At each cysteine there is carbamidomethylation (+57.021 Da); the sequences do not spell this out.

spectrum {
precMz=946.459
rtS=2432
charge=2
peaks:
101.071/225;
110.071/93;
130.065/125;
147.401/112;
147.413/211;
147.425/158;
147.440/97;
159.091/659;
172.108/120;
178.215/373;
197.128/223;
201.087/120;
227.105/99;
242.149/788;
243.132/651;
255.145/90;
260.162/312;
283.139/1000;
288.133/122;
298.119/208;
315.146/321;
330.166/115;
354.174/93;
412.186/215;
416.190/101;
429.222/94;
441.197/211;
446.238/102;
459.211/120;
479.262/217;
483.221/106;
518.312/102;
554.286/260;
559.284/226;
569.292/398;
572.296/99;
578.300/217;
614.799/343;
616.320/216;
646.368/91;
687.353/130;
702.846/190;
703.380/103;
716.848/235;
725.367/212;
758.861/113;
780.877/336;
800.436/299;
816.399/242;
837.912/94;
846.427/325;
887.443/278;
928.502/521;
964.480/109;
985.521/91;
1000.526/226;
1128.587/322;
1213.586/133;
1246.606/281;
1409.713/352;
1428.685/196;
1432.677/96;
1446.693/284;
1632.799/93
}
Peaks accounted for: 260.162 y2, 446.238 y3, 1213.586 y10, 1409.713 y12, 846.427 y15 2+, 201.087 b2, 483.221 b5, 816.399 b8, 887.443 b9, 1000.526 b10, 1128.587 b11, 1446.693 b14, 1632.799 b15, 242.149 y2-H2O, 243.132 y2-NH3, 429.222 y3-NH3, 837.912 y15-NH3 2+, 1428.685 b14-H2O, 283.139 int(PGQ), 412.186 int(EPGQ), 416.190 int(TWQ), 459.211 int(LQGC), 479.262 int(PGQPV), 518.312 int(PVHAL), 616.320 int(PGQPVH), 646.368 int(PVHALQ), 101.071 Imm-Q, 110.071 Imm-H, 159.091 Imm-W
Candidate sequences: {"AEPGQPVHALQGCTWQL": "secure"}
Mods: only the fixed ones
Chemical formula: C83H126N24O25S
Calculated monoisotopic mass: 1890.9047 Da
Share of listed intensity explained: 53%
Bond coverage: 9 of 16
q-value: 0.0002
Cleavage: one end was not made by the enzyme

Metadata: Sample conditions: run type: standard; material: synthetic tryptic peptide pool. Acquisition: HCD on Orbitrap Fusion ETD. The peptides are synthetic standards.